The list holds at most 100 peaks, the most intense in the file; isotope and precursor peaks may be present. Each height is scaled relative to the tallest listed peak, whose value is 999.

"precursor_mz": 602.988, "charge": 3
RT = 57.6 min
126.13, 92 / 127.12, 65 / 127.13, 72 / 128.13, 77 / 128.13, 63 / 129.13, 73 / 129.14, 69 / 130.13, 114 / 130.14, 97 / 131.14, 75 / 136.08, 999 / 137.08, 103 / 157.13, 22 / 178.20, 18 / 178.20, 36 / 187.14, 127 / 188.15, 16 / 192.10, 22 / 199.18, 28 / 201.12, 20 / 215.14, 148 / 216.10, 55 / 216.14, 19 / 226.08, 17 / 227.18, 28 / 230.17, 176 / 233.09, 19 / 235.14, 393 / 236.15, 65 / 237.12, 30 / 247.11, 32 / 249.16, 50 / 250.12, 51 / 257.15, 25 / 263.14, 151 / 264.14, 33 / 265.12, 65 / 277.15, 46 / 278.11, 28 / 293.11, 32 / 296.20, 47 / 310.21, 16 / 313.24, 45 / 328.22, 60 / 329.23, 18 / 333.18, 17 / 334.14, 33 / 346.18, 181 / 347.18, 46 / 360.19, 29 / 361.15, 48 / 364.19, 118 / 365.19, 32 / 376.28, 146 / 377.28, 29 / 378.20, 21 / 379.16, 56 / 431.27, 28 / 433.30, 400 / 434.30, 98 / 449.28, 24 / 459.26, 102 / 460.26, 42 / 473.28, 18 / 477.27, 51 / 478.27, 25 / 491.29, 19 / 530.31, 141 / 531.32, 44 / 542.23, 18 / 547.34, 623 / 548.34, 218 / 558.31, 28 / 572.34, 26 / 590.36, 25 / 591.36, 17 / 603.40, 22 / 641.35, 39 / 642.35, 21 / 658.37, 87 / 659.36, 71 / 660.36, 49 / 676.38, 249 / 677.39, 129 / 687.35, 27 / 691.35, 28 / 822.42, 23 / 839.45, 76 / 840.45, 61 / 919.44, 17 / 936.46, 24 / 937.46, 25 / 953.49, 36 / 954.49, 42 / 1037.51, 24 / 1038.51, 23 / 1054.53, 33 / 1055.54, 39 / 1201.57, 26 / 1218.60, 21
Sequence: YVTLIYTNYENGK[TMT6plex]
Chance of being right: 0.99
Modifications: a TMT 6/10/11-plex tag on K13
Molecular formula: C81[13C]4H128N17[15N]O25
Bond coverage: 11 of 12
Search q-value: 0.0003
Species: Mus musculus
Annotated peaks:
126.13 reporter ion
127.12 reporter ion
127.13 reporter ion
128.13 reporter ion
128.13 reporter ion
129.13 reporter ion
129.14 reporter ion
130.13 reporter ion
130.14 reporter ion
131.14 reporter ion
136.08 immonium Y
137.08 immonium Y iso1
187.14 internal TL-CO
188.15 internal TL-CO iso1
199.18 internal LI-CO
201.12 internal VT
215.14 internal TL
216.10 internal TN
216.14 internal TL iso1
227.18 internal LI
230.17 cleaved tag
235.14 a2
236.15 a2 iso1
237.12 internal YT-CO
247.11 internal YT-H2O
249.16 internal IY-CO
250.12 internal NY-CO
263.14 b2
264.14 b2 iso1
265.12 internal YT
277.15 internal IY
278.11 internal NY
293.11 internal YE
310.21 internal TLI-H2O
328.22 internal TLI
329.23 internal TLI iso1
346.18 b3-H2O
347.18 b3-H2O iso1
360.19 internal IYT-H2O
361.15 internal YTN-H2O
364.19 b3
365.19 b3 iso1
376.28 y1
377.28 y1 iso1
378.20 internal IYT
379.16 internal YTN
433.30 y2
434.30 y2 iso1
449.28 a4
459.26 b4-H2O
460.26 b4-H2O iso1
477.27 b4
478.27 b4 iso1
491.29 internal TLIY
530.31 y3-NH3
531.32 y3-NH3 iso1
542.23 internal YTNY
547.34 y3
548.34 y3 iso1
572.34 b5-H2O
590.36 b5
591.36 b5 iso1
658.37 y4-H2O
659.36 y4-NH3
660.36 y4-NH3 iso1
676.38 y4
677.39 y4 iso1
822.42 y5-NH3
839.45 y5
840.45 y5 iso1
936.46 y6-NH3
937.46 y6-NH3 iso1
953.49 y6
954.49 y6 iso1
1037.51 y7-NH3
1038.51 y7-NH3 iso1
1054.53 y7
1055.54 y7 iso1

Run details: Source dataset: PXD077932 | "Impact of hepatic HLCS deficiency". In terms of species, the sample is from Mus musculus. Experimental condition: run type: fraction series; material: liver; genotype: Hlcs floxed; time: 24 h fasted; tmt mix: eGFP-injected control and iCre-injected Hlcs liver knockout; fraction: 3. Digested with trypsin. Mass spectrometer: Orbitrap Fusion Lumos. Fragmentation method: HCD.